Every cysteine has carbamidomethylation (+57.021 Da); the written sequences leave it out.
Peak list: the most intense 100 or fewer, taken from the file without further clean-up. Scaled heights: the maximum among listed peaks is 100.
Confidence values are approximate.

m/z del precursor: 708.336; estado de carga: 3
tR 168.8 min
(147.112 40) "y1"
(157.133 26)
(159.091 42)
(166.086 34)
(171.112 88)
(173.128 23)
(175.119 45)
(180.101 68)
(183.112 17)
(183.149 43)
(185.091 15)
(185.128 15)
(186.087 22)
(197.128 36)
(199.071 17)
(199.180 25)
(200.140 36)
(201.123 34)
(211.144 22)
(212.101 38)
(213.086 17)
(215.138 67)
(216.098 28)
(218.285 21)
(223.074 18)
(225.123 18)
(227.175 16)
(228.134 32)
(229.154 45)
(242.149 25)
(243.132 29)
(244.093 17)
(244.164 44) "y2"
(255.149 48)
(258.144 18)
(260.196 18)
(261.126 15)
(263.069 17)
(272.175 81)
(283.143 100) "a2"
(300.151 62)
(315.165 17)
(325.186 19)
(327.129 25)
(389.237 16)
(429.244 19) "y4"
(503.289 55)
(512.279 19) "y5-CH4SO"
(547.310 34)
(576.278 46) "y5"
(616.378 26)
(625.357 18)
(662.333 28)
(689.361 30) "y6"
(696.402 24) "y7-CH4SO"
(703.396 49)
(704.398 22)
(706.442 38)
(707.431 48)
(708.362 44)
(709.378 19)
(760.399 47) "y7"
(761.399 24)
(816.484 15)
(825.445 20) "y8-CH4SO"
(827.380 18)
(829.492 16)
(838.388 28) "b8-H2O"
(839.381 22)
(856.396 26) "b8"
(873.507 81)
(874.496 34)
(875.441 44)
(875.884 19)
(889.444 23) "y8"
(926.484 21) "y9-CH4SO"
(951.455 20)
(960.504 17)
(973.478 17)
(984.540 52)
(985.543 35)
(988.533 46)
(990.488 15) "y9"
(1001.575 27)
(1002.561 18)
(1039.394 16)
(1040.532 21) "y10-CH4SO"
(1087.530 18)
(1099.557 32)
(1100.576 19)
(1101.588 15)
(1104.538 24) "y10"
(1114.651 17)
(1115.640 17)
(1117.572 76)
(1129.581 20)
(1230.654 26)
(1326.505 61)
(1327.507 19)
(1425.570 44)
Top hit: YFGGFGNLYNTEAIM(ox)ANPK
Estimated confidence: 99%
Mods: oxidation on M15
Molecular formula: C97H139N23O29S
Theoretical neutral mass: 2121.9830 Da
Intensity explained: 18%
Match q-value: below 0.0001
Source protein: Hemoglobin beta embryonic-3 (hbbe3, Q5BLF6)
Neutral mass: 2121.986 Da
Apparently also in the isolation window: WLELNVDTGELK, charge 2, m/z 708.87; its peaks: y2 260.196, y3 389.237, y5 547.310, y6 662.333, y7 761.399, y8 875.441, y9 988.533, y10 1117.572, y11 1230.654

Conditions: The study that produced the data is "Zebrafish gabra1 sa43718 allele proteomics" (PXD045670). Origin (species): Danio rerio. Conditions of this sample: material: whole brain homogenate. Digestion was done with trypsin. Mass spectrometer: Q Exactive.